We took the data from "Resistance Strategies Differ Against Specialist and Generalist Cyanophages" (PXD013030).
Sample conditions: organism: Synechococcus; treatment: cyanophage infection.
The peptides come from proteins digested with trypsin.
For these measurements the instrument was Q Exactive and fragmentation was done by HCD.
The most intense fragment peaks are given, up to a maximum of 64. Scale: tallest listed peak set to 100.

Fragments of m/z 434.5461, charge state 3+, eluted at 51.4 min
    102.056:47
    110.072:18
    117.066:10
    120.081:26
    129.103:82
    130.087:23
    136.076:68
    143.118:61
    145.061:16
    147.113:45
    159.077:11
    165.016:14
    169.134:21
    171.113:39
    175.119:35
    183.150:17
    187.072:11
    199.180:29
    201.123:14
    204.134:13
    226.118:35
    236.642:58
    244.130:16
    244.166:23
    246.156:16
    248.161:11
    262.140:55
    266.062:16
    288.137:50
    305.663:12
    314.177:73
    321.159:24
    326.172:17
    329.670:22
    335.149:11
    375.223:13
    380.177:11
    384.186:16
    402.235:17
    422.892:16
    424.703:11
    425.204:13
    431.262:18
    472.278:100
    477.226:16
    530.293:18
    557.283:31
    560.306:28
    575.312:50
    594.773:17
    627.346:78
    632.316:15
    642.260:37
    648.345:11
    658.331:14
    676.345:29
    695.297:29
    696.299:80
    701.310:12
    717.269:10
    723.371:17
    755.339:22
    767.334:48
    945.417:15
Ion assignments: 102.056 immonium E | 129.103 y1-H2O | 130.087 y1-NH3 | 147.113 y1 | 201.123 a2 | 236.642 y4++ | 244.130 y2-H2O | 262.140 y2 | 321.159 y6-NH3++ | 326.172 int. PID | 329.670 y6++ | 375.223 y3 | 472.278 y4 | 594.773 y11++ | 701.310 b7 | 945.417 y9
Call: LDKN(deam)GDGEPIDK (prob. 0.95)
Monoisotopic mass: 1300.6147 Da
Error: +1.4 ppm
Explained intensity: 31%
Backbone bonds with an ion: 8 of 11
Observed mass: 1300.616 Da
Stretches of unproven order: D2-K3, N4-D6